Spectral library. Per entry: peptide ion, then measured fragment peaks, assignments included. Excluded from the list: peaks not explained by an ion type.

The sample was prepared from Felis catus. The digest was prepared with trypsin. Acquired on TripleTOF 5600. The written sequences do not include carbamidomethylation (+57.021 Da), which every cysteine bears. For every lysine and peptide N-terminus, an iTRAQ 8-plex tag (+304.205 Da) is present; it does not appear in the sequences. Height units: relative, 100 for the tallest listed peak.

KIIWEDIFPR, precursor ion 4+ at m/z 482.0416
737.512; 100% <b(1)>,
255.149; 62% <y(2)-NH3>,
159.090; 56% <imm W>,
850.580; 54% <b(2)>,
532.324; 54% <y(4)>,
647.347; 54% <y(5)>,
776.397; 52% <y(6)>,
419.231; 43% <y(3)>,
175.118; 38% <y(1)>,
272.170; 24% <y(2)>,
575.380; 20% <b(4)^2>,
962.491; 19% <y(7)>
Probability: 99%

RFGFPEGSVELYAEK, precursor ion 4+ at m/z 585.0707
136.076; 100% <imm Y>,
1410.729; 47% <b(10)>,
451.317; 43% <y(1)>,
1095.590; 31% <b(7)>,
812.470; 29% <b(4)>,
580.353; 18% <y(2)>,
651.399; 17% <y(3)>,
784.480; 15% <a(4)>,
1038.562; 14% <b(6)>,
1010.564; 11% <a(6)>,
1263.663; 11% <b(9)-H2O>,
1164.617; 10% <b(8)-H2O>,
665.405; 10% <b(3)>,
648.381; 10% <b(3)-NH3>,
1382.738; 9% <a(10)>,
641.350; 8% <b(9)^2>,
1182.612; 8% <b(8)>,
795.453; 7% <b(4)-NH3>,
562.351; 7% <y(2)-H2O>
Probability: 99%